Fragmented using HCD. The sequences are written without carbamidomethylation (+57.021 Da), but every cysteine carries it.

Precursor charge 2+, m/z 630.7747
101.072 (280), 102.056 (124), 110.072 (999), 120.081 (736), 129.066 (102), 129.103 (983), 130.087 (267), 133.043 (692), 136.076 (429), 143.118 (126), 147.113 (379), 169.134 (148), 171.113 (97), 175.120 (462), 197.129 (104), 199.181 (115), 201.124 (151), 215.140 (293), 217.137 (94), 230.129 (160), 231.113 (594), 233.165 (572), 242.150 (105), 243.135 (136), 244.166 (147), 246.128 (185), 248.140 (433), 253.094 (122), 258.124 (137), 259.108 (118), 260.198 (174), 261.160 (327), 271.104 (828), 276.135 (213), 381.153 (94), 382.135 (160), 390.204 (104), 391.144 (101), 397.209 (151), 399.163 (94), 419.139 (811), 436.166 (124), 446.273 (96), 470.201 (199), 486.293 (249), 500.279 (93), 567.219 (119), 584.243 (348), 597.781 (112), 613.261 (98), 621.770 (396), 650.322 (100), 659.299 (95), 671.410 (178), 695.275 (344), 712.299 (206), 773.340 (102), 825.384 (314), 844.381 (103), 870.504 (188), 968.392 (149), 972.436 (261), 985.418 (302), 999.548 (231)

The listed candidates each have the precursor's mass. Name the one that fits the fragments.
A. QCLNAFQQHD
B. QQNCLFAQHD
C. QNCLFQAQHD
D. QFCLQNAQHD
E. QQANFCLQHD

(D)

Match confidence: secure
Peaks accounted for: 101.072 [a1]; 110.072 [imm. H]; 120.081 [imm. F]; 133.043 [imm. C(cam)]; 242.150 [internal LQ]; 248.140 [a2]; 253.094 [y2-H2O]; 258.124 [b2-H2O]; 259.108 [b2-NH3]; 271.104 [y2]; 276.135 [b2]; 381.153 [y3-H2O]; 382.135 [y3-NH3]; 399.163 [y3]; 419.139 [b3-NH3]; 436.166 [b3]; 470.201 [y4]; 567.219 [y5-NH3]; 584.243 [y5]; 621.770 [p-H2O²⁺]; 659.299 [b5-H2O]; 695.275 [y6-NH3]; 712.299 [y6]; 773.340 [b6-H2O]; 825.384 [y7]; 844.381 [b7-H2O]; 968.392 [y8-NH3]; 972.436 [b8-H2O]; 985.418 [y8]
Looks chimeric with: LFEAQGKPELK/2 at m/z 630.35, with 147.113 [y1]; 260.198 [y2]; 261.160 [b2]; 390.204 [b3]; 486.293 [y4]; 671.410 [y6]; 870.504 [y8]; 999.548 [y9]